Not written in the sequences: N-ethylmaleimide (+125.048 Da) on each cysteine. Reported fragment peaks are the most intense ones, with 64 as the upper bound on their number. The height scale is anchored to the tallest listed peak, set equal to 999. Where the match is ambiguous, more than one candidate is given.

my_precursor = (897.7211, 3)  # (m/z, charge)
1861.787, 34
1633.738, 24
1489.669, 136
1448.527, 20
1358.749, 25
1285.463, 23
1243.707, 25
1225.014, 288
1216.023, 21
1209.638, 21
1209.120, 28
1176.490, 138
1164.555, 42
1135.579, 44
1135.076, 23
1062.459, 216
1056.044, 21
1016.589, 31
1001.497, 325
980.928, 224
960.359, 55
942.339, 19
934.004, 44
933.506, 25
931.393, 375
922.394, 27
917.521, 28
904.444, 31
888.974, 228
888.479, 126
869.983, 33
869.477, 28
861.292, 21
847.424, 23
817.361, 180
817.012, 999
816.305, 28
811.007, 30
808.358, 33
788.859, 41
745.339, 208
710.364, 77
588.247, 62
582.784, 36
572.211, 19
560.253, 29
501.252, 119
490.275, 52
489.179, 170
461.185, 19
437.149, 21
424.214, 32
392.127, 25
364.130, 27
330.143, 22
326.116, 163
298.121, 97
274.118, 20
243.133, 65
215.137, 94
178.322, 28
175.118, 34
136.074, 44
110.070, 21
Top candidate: IEPCYVCGSPCYPGHGTMFVR
Estimated probability: 0.99
Mods: only the fixed ones
Calculated monoisotopic mass: 2690.1426 Da
Error: -0.4 ppm
Backbone bonds with an ion: 14 of 20
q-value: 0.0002
Source protein: Ribosome biogenesis protein RLP24 (RHTO0S_02e14048g, A0A061APT7)
Residues: 3-23
Species: Rhodotorula toruloides
Observed mass: 2690.141 Da
Order not shown by the fragments: I1-E2, P10-C11, G16-V20
Peaks accounted for: {"imm. H": 110.070, "imm. Y": 136.074, "y1": 175.118, "a2": 215.137, "b2": 243.133, "int PC-CO": 298.121, "int PC": 326.116, "int CY-CO": 364.130, "int CY": 392.127, "y7++": 424.214, "int PCY": 489.179, "y9++": 501.252, "y10++": 582.784, "int PCYV": 588.247, "y6": 710.364, "y12++": 745.339, "y13++": 788.859, "y14-H2O++": 808.358, "int PCYVC": 816.305, "y19+++": 817.012, "y14++": 817.361, "y7": 847.424, "y8": 904.444, "y15-H2O++": 922.394, "y15++": 931.393, "y16++": 980.928, "y9": 1001.497, "y17++": 1062.459, "y10": 1164.555, "y18++": 1176.490, "y19++": 1225.014, "y12": 1489.669, "y15": 1861.787}

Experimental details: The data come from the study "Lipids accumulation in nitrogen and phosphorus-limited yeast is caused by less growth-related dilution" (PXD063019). Species listed for the study: Yarrowia lipolytica and Rhodotorula toruloides. The sample: strain: IFO0880; material: cells; method: label-free data-dependent acquisition, Orbitrap Fusion Lumos. Digestion: trypsin. Fragmentation was carried out by HCD.